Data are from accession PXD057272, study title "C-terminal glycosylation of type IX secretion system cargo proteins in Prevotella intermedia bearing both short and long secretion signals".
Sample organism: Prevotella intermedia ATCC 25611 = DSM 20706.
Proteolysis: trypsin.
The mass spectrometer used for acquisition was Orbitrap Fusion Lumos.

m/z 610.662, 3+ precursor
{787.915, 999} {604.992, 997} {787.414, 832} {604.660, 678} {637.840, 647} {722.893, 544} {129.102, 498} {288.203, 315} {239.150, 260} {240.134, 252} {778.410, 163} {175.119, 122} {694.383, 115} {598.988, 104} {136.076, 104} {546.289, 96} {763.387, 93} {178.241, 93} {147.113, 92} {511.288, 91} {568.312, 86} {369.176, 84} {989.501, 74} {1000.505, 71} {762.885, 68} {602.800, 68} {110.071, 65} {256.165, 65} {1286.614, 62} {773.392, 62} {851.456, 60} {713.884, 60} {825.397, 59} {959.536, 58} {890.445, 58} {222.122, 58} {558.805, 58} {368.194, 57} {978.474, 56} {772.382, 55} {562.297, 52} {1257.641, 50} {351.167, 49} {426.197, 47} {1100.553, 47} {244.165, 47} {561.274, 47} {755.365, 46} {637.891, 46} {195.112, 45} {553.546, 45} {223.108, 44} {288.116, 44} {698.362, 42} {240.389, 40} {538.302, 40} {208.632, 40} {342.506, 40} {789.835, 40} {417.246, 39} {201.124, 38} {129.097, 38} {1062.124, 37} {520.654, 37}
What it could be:
1. QKEGIGTVTVRDEELR, 99%
Formula: C76H132N24O28
Monoisotopic mass: 1828.9643 Da
Matched intensity: 72%
Bonds covered: 10 of 15
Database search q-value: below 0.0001
Observed mass: 1828.964 Da
Order not shown by the fragments: G6-T7, V8-D12
Fragment assignments: [(175.119, "y1"), (201.124, "int TV"), (239.150, "b2-H2O"), (240.134, "b2-NH3"), (288.203, "y2"), (368.194, "b3-H2O"), (369.176, "b3-NH3"), (417.246, "y3"), (426.197, "b4-NH3"), (538.302, "b5-H2O"), (546.289, "y4"), (558.805, "y9²⁺"), (604.660, "prec-H2O³⁺"), (604.992, "prec-NH3³⁺"), (637.840, "y11²⁺"), (694.383, "y12²⁺"), (698.362, "b13-H2O²⁺"), (713.884, "y13-H2O²⁺"), (722.893, "y13²⁺"), (762.885, "b14-H2O²⁺"), (763.387, "b14-H2O²⁺ iso1"), (778.410, "y14-H2O²⁺"), (787.414, "y14²⁺"), (787.915, "y14²⁺ iso1"), (851.456, "y15²⁺"), (1000.505, "y8-NH3"), (1257.641, "y11-NH3")]